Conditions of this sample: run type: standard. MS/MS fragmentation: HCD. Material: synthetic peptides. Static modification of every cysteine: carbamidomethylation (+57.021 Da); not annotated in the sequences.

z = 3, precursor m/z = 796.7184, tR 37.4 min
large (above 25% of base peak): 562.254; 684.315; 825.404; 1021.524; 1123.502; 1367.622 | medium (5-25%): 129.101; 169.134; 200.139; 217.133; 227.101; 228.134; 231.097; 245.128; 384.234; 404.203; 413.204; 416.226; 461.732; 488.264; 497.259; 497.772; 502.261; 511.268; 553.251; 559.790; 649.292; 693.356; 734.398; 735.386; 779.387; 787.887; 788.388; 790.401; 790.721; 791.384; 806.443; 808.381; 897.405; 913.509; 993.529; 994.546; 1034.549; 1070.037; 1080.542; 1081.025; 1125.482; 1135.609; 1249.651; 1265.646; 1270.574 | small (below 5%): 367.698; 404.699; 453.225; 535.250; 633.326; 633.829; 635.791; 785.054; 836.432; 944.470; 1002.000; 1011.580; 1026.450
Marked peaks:
535.250 → y_5
649.292 → y_6
897.405 → y_8
1026.450 → y_9
1123.502 → y_10
562.254 → y_10++
1270.574 → y_11
635.791 → y_11++
1367.622 → y_12
684.315 → y_12++
228.134 → b_2
384.234 → b_3
825.404 → b_7
413.204 → b_7++
461.732 → b_8++
1021.524 → b_9
511.268 → b_9++
559.790 → b_10++
1265.646 → b_11
633.326 → b_11++
553.251 → y_10-H2O++
808.381 → b_7-NH3
404.203 → b_7-H2O++
502.261 → b_9-H2O++
787.887 → b_14-H2O++
788.388 → b_14-NH3++
200.139 → a_2
993.529 → a_9
790.721 → precursor-H2O+++
217.133 → int. PF-CO
227.101 → int. PE
231.097 → int. ET
245.128 → int. PF
633.829 → b_11++ 13C
Proposed peptides: {"QVRPPSCPVPFPETFNGESSR": "confident, 99%"}
Elemental formula: C104H158N30O33S | Calculated mass: 2387.1328 Da | Backbone bonds with an ion: 11 of 20